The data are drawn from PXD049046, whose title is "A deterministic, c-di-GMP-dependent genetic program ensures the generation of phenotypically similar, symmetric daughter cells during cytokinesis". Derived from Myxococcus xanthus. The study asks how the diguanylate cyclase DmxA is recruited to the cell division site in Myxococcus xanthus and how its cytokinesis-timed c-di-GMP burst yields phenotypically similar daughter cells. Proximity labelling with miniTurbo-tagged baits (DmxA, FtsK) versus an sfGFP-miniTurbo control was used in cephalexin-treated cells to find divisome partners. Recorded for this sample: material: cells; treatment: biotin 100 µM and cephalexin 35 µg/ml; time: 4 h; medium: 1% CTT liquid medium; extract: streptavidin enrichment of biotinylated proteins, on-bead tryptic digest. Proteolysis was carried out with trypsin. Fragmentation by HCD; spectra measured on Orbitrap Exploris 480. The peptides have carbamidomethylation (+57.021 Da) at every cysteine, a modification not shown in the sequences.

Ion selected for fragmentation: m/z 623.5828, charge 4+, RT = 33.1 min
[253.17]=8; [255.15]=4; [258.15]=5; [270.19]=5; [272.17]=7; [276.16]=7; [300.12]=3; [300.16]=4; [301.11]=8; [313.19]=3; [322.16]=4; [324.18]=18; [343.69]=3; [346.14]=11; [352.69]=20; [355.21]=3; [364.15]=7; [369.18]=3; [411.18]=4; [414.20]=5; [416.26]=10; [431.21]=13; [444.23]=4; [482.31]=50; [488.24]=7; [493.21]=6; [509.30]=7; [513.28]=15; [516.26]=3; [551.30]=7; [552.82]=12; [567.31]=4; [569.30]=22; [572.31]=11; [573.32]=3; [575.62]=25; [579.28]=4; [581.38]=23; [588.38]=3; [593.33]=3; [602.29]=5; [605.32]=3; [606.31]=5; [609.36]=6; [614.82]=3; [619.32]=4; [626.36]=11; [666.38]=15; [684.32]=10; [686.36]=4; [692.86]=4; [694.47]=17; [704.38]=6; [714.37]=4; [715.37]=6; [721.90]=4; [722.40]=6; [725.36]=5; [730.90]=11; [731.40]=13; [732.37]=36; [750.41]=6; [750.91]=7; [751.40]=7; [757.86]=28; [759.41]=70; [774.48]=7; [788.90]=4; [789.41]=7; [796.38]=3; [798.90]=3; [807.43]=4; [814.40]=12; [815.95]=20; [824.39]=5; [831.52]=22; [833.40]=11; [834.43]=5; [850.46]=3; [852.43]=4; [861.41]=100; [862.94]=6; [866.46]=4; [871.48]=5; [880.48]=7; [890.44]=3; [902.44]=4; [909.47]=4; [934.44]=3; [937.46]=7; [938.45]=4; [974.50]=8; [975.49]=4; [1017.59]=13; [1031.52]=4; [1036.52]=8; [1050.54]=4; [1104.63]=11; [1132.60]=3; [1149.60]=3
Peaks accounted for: 272.17: y2 +PR; 482.31: y4 +PL; 581.38: y5 +V; 694.47: y6 +I; 831.52: y7 +H; 416.26: y7(2+); 1017.59: y8 +W; 509.30: y8(2+); 1104.63: y9 +S; 552.82: y9(2+); 609.36: y10(2+) +L; 666.38: y11(2+) +N; 730.90: y12(2+) +E; 759.41: y13(2+) +G; 815.95: y14(2+) +I; 880.48: y15(2+) +E; 270.19: b2 +IR; 569.30: b5 +PDS; 732.37: b6 +Y; 861.41: b7 +E; 431.21: b7(2+); 974.50: b8 +I; 1031.52: b9 +G; 516.26: b9(2+); 255.15: y2-17; 721.90: y12-18(2+); 750.41: y13-18(2+); 750.91: y13-17(2+); 871.48: y15-18(2+); 253.17: b2-17; 551.30: b5-18; 714.37: b6-18; 300.12: int PDS; 300.16: int EIG; 301.11: int GEN; 411.18: int SWH; 414.20: int IGEN; 722.40: y12-18(2+) iso1; 731.40: y12(2+) iso1
Plausible peptides: {"IRPDSYEIGENLSWHIVPLPR": "secure, 99%"}
Mods: none
Calculated monoisotopic mass: 2490.3019 Da
Explained intensity: 59%
Order not fixed by the main ion series: I1-R2, P3-S5, P18-L19, P20-R21